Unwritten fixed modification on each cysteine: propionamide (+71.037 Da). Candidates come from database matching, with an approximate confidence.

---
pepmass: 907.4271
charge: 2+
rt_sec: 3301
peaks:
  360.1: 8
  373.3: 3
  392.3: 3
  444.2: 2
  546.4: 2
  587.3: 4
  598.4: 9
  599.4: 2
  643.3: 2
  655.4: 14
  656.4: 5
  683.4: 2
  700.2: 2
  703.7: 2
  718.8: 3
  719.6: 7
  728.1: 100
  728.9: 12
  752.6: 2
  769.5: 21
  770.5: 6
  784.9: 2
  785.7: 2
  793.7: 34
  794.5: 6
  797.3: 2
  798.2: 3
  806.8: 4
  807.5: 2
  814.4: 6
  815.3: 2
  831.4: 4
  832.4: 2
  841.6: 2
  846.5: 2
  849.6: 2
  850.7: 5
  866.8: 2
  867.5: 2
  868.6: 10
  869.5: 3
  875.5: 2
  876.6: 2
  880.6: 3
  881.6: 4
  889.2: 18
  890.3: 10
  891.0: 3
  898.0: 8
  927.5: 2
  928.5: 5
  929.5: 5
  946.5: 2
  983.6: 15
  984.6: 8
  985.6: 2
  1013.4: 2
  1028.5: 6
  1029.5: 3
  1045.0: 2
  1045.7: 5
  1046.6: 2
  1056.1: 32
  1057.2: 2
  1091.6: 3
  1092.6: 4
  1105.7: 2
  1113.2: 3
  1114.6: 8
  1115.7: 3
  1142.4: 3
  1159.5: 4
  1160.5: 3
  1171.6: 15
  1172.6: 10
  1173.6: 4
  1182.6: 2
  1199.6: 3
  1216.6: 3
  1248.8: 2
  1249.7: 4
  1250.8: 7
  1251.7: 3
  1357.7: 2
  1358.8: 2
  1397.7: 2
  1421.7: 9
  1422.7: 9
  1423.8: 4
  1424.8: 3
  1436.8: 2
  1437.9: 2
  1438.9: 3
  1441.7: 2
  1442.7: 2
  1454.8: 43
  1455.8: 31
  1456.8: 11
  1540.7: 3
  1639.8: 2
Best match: NNMPWGMDVNGPGAVVR [firm, 99%]
Molecular formula: C77H120N24O23S2; Monoisotopic mass: 1812.8400 Da; Backbone bonds with an ion: 13 of 16; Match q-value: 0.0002; Observed mass: 1812.840 Da
Labelled peaks: b3 = 360.1, y3 = 373.3, y6 = 598.4, y6 iso1 = 599.4, b5 = 643.3, y7 = 655.4, y7 iso1 = 656.4, b6-17 = 683.4, y14^2 = 728.1, y8 = 769.5, y8 iso1 = 770.5, y15^2 = 793.7, b7-17 = 814.4, b7-17 iso1 = 815.3, b7 = 831.4, b7 iso1 = 832.4, y9 = 868.6, y9 iso1 = 869.5, b8 = 946.5, y10 = 983.6, y10 iso1 = 984.6, b9-17 = 1028.5, b9-17 iso1 = 1029.5, y11 = 1114.6, y11 iso1 = 1115.7, b10 = 1159.5, b10 iso1 = 1160.5, y12 = 1171.6, y12 iso1 = 1172.6, b11 = 1216.6, y13 = 1357.7, y14-18 = 1436.8, b14 = 1441.7, b14 iso1 = 1442.7, y14 = 1454.8, y14 iso1 = 1455.8, b15 = 1540.7, b16 = 1639.8

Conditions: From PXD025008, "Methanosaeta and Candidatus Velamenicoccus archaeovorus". Sample details: run type: fraction series; organism: Methanosaeta and Candidatus Velamenicoccus archaeovorus (enrichment culture); material: cells; medium: methanogenic medium with limonene as carbon source; extract: 10 000 S pellet (10kS cells); fraction: gel slice 02. The enzyme used for digestion was trypsin. Acquired on LTQ Orbitrap Velos with CID. Expect fragment mass errors of up to 0.5 m/z.